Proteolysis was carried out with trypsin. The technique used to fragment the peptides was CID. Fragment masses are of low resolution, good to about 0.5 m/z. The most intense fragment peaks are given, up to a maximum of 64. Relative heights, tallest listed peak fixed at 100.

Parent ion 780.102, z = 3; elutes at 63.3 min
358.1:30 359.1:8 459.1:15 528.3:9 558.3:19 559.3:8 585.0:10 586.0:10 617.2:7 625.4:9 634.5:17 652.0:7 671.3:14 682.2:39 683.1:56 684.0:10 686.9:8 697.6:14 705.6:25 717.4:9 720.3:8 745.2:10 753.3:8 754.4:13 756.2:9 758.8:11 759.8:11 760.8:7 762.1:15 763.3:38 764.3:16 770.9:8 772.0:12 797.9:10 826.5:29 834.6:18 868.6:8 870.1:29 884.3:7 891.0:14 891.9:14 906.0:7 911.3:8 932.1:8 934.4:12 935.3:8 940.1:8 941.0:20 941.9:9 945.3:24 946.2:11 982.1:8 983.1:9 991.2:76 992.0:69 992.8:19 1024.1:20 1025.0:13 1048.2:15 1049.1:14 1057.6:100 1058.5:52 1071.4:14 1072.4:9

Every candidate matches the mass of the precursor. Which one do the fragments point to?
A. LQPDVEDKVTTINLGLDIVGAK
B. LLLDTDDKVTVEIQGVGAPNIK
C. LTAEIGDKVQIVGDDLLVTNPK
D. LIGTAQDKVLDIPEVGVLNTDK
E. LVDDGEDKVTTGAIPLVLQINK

C, LTAEIGDKVQIVGDDLLVTNPK.

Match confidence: 99%
Matched peaks: 358.1 [y3]; 359.1 [y3 isotope]; 459.1 [y4]; 528.3 [b5 or b10++]; 558.3 [y5]; 559.3 [y5 isotope]; 585.0 [b11++]; 586.0 [y11++]; 634.5 [b12++]; 671.3 [y6]; 682.2 [b7-H2O]; 720.3 [b14++]; 834.6 [b16++]; 891.0 [b17++]; 906.0 [y17++]; 991.2 [b19++]; 1048.2 [b20++]; 1071.4 [y10]; 1072.4 [y10 isotope]